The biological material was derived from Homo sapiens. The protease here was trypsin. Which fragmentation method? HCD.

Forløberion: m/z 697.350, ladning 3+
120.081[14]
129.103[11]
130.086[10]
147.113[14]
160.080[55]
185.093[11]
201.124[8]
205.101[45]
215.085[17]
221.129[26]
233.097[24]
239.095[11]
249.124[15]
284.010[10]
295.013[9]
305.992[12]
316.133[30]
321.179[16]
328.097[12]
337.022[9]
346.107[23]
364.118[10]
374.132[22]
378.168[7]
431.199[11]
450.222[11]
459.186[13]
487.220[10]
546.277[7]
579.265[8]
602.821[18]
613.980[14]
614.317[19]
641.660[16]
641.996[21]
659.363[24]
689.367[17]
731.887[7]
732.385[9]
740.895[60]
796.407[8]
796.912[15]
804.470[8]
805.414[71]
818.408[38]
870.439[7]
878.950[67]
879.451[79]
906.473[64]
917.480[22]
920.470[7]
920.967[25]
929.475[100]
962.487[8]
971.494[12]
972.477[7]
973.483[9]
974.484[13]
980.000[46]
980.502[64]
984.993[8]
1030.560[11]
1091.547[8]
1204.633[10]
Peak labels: 147.113 is y1; 321.179 is y3; 450.222 is y4; 579.265 is y5; 1091.547 is y9; 546.277 is y9(2+); 1204.633 is y10; 602.821 is y10(2+); 659.363 is y11(2+); 740.895 is y12(2+); 805.414 is y13(2+); 878.950 is y14(2+); 929.475 is y15(2+); 980.000 is y16(2+); 233.097 is b2; 129.103 is y1-18; 130.086 is y1-17; 731.887 is y12-18(2+); 732.385 is y12-17(2+); 796.407 is y13-18(2+); 870.439 is y14-17(2+); 920.470 is y15-18(2+); 920.967 is y15-17(2+); 971.494 is y16-17(2+); 215.085 is b2-18; 316.133 is b3-18; 205.101 is a2; 221.129 is int TF-28; 249.124 is int TF; 378.168 is int TFE; 120.081 is F immonium; 796.912 is y13-18(2+) 13C; 879.451 is y14(2+) 13C; 980.502 is y16(2+) 13C
Best candidate: MTTFEYLINNRKEESSK
Confidence: 99%
Alternative assignments: none close
Modified residues: none
Molecular formula: C90H144N24O31S
Cleavages seen: 12 of 16
Protein match: Palmitoyltransferase ZDHHC11 (ZDHHC11, Q9H8X9)
Neutral mass: 2089.028 Da